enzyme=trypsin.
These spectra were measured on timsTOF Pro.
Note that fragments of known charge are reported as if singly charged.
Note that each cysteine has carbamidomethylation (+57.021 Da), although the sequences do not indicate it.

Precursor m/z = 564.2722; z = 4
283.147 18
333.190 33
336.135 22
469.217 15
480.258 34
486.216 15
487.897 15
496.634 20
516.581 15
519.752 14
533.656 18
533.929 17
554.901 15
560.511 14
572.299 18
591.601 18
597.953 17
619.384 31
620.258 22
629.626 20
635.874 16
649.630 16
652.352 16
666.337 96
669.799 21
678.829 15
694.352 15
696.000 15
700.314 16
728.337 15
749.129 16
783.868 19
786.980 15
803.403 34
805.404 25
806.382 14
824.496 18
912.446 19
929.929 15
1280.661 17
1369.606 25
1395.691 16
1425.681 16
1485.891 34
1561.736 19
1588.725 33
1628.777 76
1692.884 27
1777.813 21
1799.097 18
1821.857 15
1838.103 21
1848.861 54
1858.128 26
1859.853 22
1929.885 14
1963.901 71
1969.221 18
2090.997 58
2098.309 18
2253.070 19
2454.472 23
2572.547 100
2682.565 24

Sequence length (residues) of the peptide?
Its length is 17 residues.

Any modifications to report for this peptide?
Yes; oxidation on M7.

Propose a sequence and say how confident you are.
YKNGYSM(+15.99)NHQVIHWFWK [near certain]

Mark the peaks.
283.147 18 unassigned
333.190 33 y2
336.135 22 unassigned
469.217 15 unassigned
480.258 34 y3
486.216 15 unassigned
487.897 15 unassigned
496.634 20 unassigned
516.581 15 unassigned
519.752 14 unassigned
533.656 18 unassigned
533.929 17 unassigned
554.901 15 unassigned
560.511 14 unassigned
572.299 18 y8^2
591.601 18 unassigned
597.953 17 y13^3
619.384 31 unassigned
620.258 22 b10^2
629.626 20 unassigned
635.874 16 unassigned
649.630 16 unassigned
652.352 16 unassigned
666.337 96 y4
669.799 21 b11^2
678.829 15 unassigned
694.352 15 unassigned
696.000 15 unassigned
700.314 16 unassigned
728.337 15 unassigned
749.129 16 unassigned
783.868 19 unassigned
786.980 15 unassigned
803.403 34 y5
805.404 25 unassigned
806.382 14 y12-NH3^2
824.496 18 unassigned
912.446 19 unassigned
929.929 15 unassigned
1280.661 17 y9
1369.606 25 unassigned
1395.691 16 unassigned
1425.681 16 unassigned
1485.891 34 unassigned
1561.736 19 unassigned
1588.725 33 b13
1628.777 76 y12
1692.884 27 unassigned
1777.813 21 unassigned
1799.097 18 unassigned
1821.857 15 unassigned
1838.103 21 unassigned
1848.861 54 y14
1858.128 26 unassigned
1859.853 22 unassigned
1929.885 14 unassigned
1963.901 71 unassigned
1969.221 18 unassigned
2090.997 58 y16
2098.309 18 unassigned
2253.070 19 unassigned
2454.472 23 unassigned
2572.547 100 unassigned
2682.565 24 unassigned

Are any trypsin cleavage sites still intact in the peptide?
1 found, after K2.

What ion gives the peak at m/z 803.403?
mz=803.403; ion=y5; description=the last 5 residues (HWFWK), charge 1+

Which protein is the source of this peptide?
E3 ubiquitin-protein ligase NEDD4 (Nedd4, P46935), residues 781 to 797.

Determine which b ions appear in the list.
b10, b11 and b13.